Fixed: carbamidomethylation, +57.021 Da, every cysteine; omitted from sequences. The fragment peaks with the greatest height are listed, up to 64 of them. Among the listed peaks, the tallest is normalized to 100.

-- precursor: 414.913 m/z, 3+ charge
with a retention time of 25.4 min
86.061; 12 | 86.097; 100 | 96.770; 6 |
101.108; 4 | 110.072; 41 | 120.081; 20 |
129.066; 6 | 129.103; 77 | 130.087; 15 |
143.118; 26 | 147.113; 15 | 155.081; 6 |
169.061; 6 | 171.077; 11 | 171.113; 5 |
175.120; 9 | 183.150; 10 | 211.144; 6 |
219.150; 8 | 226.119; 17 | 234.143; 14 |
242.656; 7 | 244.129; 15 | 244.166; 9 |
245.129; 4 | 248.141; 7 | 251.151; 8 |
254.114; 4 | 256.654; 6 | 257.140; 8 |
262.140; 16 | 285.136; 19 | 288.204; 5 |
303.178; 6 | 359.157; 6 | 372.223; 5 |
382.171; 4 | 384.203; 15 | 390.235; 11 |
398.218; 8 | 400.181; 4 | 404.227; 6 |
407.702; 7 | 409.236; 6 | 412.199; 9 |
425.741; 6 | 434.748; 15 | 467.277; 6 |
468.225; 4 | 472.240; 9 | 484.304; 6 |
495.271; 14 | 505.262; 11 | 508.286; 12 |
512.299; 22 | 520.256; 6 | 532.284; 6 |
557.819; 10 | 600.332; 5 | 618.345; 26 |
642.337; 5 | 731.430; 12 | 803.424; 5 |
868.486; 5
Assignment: KVFHILDKDK, 99%
Mods: none | Matched intensity: 71% | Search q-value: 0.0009 | Precursor neutral mass: 1241.717 Da
Fragment ions: 147.113 = y1, 262.140 = y2, 390.235 = y3, 505.262 = y4, 618.345 = y5, 731.430 = y6, 868.486 = y7, 434.748 = y7++, 508.286 = y8++, 557.819 = y9++, 512.299 = b4, 256.654 = b4++, 129.103 = y1-H2O, 130.087 = y1-NH3, 244.129 = y2-H2O, 372.223 = y3-H2O, 600.332 = y5-H2O, 425.741 = y7-H2O++, 211.144 = b2-NH3, 495.271 = b4-NH3, 248.141 = b4-NH3++, 101.108 = a1, 484.304 = a4, 409.236 = precursor-NH3+++, 251.151 = int HI, 257.140 = int FH-CO, 285.136 = int FH, 359.157 = int DKD, 384.203 = int VFH, 398.218 = int FHI, 472.240 = int LDKD, 86.097 = Imm-L/I, 110.072 = Imm-H, 120.081 = Imm-F

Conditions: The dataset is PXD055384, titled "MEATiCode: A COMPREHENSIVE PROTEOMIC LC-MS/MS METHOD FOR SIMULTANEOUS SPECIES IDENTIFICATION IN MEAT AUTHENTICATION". Sample conditions: extract: ammonium bicarbonate protein extract, tryptic digest. Protein cleavage by trypsin. Data were collected with HCD fragmentation on Q Exactive.